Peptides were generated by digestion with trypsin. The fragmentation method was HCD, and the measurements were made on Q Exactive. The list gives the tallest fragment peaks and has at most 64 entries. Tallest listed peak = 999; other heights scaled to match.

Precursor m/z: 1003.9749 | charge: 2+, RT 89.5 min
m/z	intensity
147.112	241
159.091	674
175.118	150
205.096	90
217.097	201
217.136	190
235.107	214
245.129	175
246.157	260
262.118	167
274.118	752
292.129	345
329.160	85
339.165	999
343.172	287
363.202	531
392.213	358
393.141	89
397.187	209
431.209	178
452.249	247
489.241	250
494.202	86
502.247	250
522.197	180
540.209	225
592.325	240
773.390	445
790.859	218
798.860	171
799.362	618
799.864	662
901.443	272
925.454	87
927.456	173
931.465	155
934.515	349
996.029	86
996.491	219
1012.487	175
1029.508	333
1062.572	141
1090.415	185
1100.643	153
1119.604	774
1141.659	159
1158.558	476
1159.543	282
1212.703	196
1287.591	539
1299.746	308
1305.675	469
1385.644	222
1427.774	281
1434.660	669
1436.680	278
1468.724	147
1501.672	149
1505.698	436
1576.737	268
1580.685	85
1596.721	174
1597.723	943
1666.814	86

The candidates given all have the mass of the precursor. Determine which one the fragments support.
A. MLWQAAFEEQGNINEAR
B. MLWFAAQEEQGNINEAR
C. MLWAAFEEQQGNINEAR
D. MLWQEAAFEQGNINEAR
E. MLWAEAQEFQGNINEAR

Option C. Per candidate, the matched b and y ions number 9 for A, 10 for B, 14 for C, 8 for D and 10 for E.

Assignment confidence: confident, 99%
Peak identities:
mz,ion
159.091,immonium W
175.118,y1
217.136,a2
245.129,b2
246.157,y2
329.160,int(WAA)
431.209,b3
489.241,y4
502.247,b4
773.390,y7
901.443,y8
1012.487,y9-NH3
1029.508,y9
1158.558,y10
1287.591,y11
1434.660,y12
1501.672,b13-NH3
1505.698,y13
1576.737,y14